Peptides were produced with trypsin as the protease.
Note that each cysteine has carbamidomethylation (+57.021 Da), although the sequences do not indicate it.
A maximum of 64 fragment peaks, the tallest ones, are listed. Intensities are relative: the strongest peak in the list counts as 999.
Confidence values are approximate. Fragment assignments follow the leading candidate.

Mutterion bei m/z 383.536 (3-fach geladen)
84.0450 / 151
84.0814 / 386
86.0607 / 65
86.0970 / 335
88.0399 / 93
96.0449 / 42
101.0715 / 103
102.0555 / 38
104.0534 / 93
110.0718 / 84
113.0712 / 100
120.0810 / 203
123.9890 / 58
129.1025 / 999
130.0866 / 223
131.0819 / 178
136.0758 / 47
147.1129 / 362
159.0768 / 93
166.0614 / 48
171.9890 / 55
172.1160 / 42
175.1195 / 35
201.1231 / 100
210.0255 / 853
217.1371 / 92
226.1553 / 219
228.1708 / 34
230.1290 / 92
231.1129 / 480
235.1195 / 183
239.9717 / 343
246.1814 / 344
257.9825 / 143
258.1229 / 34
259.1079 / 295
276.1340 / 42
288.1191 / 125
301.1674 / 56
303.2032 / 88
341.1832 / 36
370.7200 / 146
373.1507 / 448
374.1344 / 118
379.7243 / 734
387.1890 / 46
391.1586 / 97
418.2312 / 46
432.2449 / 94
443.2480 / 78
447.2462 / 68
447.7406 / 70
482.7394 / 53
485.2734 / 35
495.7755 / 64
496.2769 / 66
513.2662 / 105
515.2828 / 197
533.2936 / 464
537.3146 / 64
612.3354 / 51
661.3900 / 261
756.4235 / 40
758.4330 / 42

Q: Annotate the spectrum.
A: 84.0450: immonium E-H2O, 84.0814: immonium K-NH3, 88.0399: immonium D, 101.0715: a(1), 102.0555: immonium E, 120.0810: immonium F, 129.1025: y(1)-H2O, 130.0866: y(1)-NH3, 147.1129: y(1), 228.1708: y(2)-H2O, 246.1814: y(2), 258.1229: b(2)-H2O, 259.1079: b(2)-NH3, 276.1340: b(2), 288.1191: int TGE, 341.1832: int DPK, 370.7200: y(7)-H2O 2+, 373.1507: b(3)-H2O, 374.1344: b(3)-NH3, 379.7243: y(7) 2+, 387.1890: int TGEV, 391.1586: b(3), 432.2449: y(4), 513.2662: int PKTGE, 515.2828: y(5)-H2O, 533.2936: y(5), 612.3354: int PKTGEV, 661.3900: y(6)

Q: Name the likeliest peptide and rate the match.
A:
* QFDPKTGEVK: confident

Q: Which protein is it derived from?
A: 5'-nucleotidase, lipoprotein e(P4) family (D7S40_06905, A0A641A9C1), residues 287 to 296; the same sequence is also encoded elsewhere (other genes: 4).

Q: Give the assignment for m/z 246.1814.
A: You are looking at y(2) at m/z 246.1814, which corresponds to the last 2 residues (VK), charge 1+.

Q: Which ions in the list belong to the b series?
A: b2 and b3.